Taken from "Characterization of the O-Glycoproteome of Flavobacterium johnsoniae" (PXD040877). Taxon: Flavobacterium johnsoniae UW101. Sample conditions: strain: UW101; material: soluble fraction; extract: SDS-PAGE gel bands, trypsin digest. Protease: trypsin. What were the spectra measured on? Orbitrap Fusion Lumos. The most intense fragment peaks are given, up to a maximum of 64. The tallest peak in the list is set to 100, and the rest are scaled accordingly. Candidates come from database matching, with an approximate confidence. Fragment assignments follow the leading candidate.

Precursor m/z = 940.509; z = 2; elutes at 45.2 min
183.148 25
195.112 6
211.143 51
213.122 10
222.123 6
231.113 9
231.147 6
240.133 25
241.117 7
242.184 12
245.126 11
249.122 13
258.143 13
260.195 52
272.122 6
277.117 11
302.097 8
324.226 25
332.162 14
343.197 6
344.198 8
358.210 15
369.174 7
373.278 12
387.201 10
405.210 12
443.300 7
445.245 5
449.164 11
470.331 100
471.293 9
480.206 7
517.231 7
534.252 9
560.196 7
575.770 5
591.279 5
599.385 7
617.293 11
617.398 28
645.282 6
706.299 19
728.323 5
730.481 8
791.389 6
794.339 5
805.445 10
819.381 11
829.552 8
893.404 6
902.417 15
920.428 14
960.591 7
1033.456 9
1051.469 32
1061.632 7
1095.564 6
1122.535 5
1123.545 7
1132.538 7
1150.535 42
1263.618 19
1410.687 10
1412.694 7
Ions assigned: y2 at 260.20, y3 at 373.28, y4 at 470.33, y5 at 617.40, y6 at 730.48, y7 at 829.55, y8 at 960.59, y9 at 1061.63, b2 at 258.14, b3 at 405.21, b4 at 534.25, b5 at 591.28, b6 at 706.30, b7 at 819.38, b8 at 920.43, b9 at 1051.47, b10 at 1150.54, b10^2 at 575.77, b11 at 1263.62, b12 at 1410.69, y2-H2O at 242.18, b2-H2O at 240.13, b2-NH3 at 241.12, b3-H2O at 387.20, b8-H2O at 902.42, b9-H2O at 1033.46, a7 at 791.39, a10 at 1122.54, internal PL-CO at 183.15, internal PL at 211.14, internal MV at 231.11, internal FP at 245.13, internal EF-CO at 249.12, internal EF at 277.12, internal EGD at 302.10, internal PLL at 324.23, internal TMV at 332.16, internal MVI at 344.20, internal IFP at 358.21, internal ITMV at 445.25, internal FEGD at 449.16, internal IFPL at 471.29, a10 13C at 1123.55
Ranked matches:
1. KEFEGDITMVIFPLLK, 0.99
Modified residues: none
Calculated mass: 1879.0165 Da
Backbone bonds with an ion: 13 of 15
Protein's organism: Flavobacterium johnsoniae
Residues whose order the peaks leave open: K1-E2, L15-K16